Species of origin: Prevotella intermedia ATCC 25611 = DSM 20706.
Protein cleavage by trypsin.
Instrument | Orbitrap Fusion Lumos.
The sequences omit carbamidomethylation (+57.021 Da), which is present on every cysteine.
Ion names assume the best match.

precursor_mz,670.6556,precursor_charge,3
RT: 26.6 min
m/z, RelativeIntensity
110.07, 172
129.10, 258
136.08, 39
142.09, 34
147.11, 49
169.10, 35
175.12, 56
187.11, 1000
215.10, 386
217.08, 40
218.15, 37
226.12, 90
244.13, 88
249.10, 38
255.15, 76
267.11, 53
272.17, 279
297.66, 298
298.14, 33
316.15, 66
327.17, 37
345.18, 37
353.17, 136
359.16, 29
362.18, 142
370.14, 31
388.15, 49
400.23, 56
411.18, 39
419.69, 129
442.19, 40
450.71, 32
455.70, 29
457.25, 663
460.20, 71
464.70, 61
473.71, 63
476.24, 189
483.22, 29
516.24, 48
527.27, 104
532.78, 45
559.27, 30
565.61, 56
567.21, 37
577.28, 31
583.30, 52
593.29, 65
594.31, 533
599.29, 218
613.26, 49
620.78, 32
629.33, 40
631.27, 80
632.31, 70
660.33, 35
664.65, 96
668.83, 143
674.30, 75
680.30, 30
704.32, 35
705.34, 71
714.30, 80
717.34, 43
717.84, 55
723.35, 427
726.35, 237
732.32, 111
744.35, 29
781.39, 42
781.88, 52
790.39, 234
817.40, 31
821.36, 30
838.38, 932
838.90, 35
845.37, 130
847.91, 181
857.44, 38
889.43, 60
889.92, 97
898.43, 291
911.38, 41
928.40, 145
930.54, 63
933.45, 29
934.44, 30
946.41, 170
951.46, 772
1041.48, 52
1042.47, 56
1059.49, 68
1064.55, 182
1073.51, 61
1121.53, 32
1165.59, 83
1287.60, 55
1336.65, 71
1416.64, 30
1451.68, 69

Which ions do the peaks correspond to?
175.12: y1, 272.17: y2, 400.23: y3, 457.25: y4, 594.31: y5, 297.66: y5^2, 723.35: y6, 362.18: y6^2, 838.38: y7, 419.69: y7^2, 951.46: y8, 476.24: y8^2, 1064.55: y9, 532.78: y9^2, 1165.59: y10, 583.30: y10^2, 1336.65: y12, 668.83: y12^2, 1451.68: y13, 726.35: y13^2, 790.39: y14^2, 847.91: y15^2, 565.61: y15^3, 898.43: y16^2, 599.29: y16^3, 632.31: y17^3, 215.10: b2, 316.15: b3, 559.27: b5, 674.30: b6, 845.37: b8, 946.41: b9, 473.71: b9^2, 1059.49: b10, 1287.60: b12, 1416.64: b13, 255.15: y2-17, 577.28: y5-17, 705.34: y6-18, 353.17: y6-18^2, 821.36: y7-17, 411.18: y7-17^2, 933.45: y8-18, 934.44: y8-17, 660.33: y12-17^2, 717.34: y13-18^2, 717.84: y13-17^2, 781.39: y14-18^2, 781.88: y14-17^2, 838.90: y15-18^2, 889.43: y16-18^2, 889.92: y16-17^2, 298.14: b3-18, 928.40: b9-18, 464.70: b9-18^2, 1041.48: b10-18, 1042.47: b10-17, 187.11: a2, 664.65: p-18^3, 217.08: internal TD, 226.12: internal QP, 244.13: internal DK, 249.10: internal EH-18, 267.11: internal EH, 327.17: internal TDK-18, 345.18: internal TDK, 359.16: internal DKD, 388.15: internal DGNT, 460.20: internal TDKD, 110.07: immonium H

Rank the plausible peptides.
  DVTDKDGNTLLDEHGQPR	confident